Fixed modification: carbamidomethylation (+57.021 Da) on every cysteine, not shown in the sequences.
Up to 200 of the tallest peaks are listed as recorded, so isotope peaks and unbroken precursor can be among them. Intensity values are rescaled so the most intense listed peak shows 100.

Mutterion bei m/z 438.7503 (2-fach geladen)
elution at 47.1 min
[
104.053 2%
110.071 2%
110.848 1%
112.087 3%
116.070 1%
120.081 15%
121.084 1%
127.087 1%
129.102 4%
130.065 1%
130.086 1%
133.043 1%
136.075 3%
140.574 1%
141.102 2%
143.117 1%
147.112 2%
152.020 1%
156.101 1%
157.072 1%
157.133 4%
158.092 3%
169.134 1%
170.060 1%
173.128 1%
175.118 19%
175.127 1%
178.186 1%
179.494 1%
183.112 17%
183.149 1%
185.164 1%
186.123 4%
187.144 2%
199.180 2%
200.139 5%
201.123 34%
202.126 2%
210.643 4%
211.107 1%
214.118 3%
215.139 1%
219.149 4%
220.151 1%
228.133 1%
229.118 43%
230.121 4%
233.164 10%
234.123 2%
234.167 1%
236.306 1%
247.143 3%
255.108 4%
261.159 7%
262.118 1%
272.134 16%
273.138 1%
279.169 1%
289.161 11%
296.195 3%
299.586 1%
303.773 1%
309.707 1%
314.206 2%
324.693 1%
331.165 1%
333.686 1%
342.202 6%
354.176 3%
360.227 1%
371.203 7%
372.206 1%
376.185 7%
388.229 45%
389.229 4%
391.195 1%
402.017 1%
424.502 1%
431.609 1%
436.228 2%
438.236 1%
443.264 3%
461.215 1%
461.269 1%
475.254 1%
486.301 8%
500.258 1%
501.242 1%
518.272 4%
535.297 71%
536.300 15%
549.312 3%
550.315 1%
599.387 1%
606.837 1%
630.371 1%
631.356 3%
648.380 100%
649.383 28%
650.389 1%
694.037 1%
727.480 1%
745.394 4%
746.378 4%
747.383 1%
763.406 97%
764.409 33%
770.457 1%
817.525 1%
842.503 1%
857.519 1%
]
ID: IDLFVNR (confident, 99%)
Modified residues: none | Calculated mass: 875.4865 Da | Protein: Transmembrane 9 superfamily member (LOC116292365, A0A6P8HI33)
Fragment ions:
175.118: y1
289.161: y2
388.229: y3
535.297: y4
648.380: y5
324.693: y5^2
763.406: y6
229.118: b2
342.202: b3
158.092: y1-NH3
272.134: y2-NH3
371.203: y3-NH3
518.272: y4-NH3
631.356: y5-NH3
745.394: y6-H2O
746.378: y6-NH3
211.107: b2-H2O
201.123: a2
314.206: a3
219.149: internal-FV-CO
233.164: internal-LF-CO
247.143: internal-FV
261.159: internal-LF
360.227: internal-LFV
376.185: internal-DLF
475.254: internal-DLFV
112.087: imm(R-NH3)
120.081: imm(F)
121.084: imm(F) iso1
202.126: a2 iso1
220.151: internal-FV-CO iso1
230.121: b2 iso1
234.167: internal-LF-CO iso1
273.138: y2-NH3 iso1
372.206: y3-NH3 iso1
389.229: y3 iso1
536.300: y4 iso1
649.383: y5 iso1
650.389: y5 iso2
747.383: y6-NH3 iso1
764.409: y6 iso1
Probable second peptide in the scan: NVNFDKLPTLR/3 at m/z 439.58, with b2 214.118, y4 486.301, y5 599.387, y6 727.480, y7 842.503

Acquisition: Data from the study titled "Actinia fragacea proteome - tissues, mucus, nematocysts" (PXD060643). Taxon: Actinia fragacea. Proteome survey of the sea anemone Actinia fragacea, comparing the venomous nematocyst extract with four tissues (acrorhagi, tentacles, mesenteric filaments, column) and mucus secretion. Nematocysts were isolated from pooled tentacles of specimen batches, and tissues and mucus were dissected from three specimens, to catalogue toxins, antimicrobial peptides and other bioactive proteins. The sample: material: nematocysts; extract: SDT buffer protein extract, trypsin digest. The protease here was trypsin. Data acquired on Q Exactive HF.